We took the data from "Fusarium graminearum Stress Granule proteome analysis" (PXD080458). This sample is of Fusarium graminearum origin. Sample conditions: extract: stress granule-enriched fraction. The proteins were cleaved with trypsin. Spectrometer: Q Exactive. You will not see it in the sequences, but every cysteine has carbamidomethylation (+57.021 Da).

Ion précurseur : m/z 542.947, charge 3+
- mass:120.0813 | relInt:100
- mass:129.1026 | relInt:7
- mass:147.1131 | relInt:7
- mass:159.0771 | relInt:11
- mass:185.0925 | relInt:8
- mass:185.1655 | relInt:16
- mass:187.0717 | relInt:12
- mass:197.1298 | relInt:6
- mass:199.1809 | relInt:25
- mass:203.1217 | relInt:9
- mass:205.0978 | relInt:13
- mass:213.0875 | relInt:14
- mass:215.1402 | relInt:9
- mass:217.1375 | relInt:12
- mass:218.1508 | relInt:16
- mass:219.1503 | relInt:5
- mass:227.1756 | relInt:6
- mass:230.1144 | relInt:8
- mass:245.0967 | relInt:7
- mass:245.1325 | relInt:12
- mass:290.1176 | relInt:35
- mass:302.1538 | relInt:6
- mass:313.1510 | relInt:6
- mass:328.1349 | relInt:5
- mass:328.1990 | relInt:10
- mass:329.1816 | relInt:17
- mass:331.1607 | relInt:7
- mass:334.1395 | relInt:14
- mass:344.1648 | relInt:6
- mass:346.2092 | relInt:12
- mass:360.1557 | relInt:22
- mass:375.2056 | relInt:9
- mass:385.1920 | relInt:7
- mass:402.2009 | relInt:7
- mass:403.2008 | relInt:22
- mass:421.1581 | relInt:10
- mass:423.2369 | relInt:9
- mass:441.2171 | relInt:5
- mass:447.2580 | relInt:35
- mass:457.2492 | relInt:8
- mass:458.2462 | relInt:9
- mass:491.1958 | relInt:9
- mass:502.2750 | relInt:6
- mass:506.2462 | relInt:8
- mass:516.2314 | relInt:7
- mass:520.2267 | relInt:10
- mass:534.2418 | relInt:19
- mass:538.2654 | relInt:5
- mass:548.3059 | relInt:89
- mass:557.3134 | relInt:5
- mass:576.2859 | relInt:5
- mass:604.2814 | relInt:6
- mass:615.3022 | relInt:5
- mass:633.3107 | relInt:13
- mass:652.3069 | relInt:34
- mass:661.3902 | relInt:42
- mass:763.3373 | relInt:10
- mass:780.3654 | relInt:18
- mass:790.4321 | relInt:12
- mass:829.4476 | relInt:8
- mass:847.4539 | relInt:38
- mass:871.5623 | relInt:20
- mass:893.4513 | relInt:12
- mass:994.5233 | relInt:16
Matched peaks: 147.11 -> y1+ +K; 218.15 -> y2+ +A; 346.21 -> y3+ +Q; 447.26 -> y4+ +T; 548.31 -> y5+ +T; 661.39 -> y6+ +I; 790.43 -> y7+ +E; 847.45 -> y8+ +G; 994.52 -> y9+ +F; 159.08 -> b2+ +TG; 290.12 -> b3+ +M; 403.20 -> b4+ +I; 534.24 -> b5+ +M; 633.31 -> b6+ +V; 129.10 -> y1-H2O+; 328.20 -> y3-H2O+; 329.18 -> y3-NH3+; 829.45 -> y8-H2O+; 385.19 -> b4-H2O+; 516.23 -> b5-H2O+; 615.30 -> b6-H2O+; 375.21 -> a4+; 506.25 -> a5+; 187.07 -> internal GE; 197.13 -> internal IT-H2O; 205.10 -> internal FG; 215.14 -> internal IT; 217.14 -> internal MI-CO; 230.11 -> internal TQ; 245.13 -> internal MI; 302.15 -> internal GMI; 313.15 -> internal TTQ-H2O; 331.16 -> internal TTQ; 334.14 -> internal FGE; 402.20 -> internal TTQA; 120.08 -> Imm-F
Rank 1: TGMIMVFGEITTQAK (prob. 0.99)
Theoretical neutral mass: 1625.8157 Da; Bonds covered: 13 of 14; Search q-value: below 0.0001; From protein: S-adenosylmethionine synthase (FUG_LOCUS431796, A0A4U9FA55); Taxon: Gibberella zeae; Precursor neutral mass: 1625.819 Da; Residues whose order the peaks leave open: T1-G2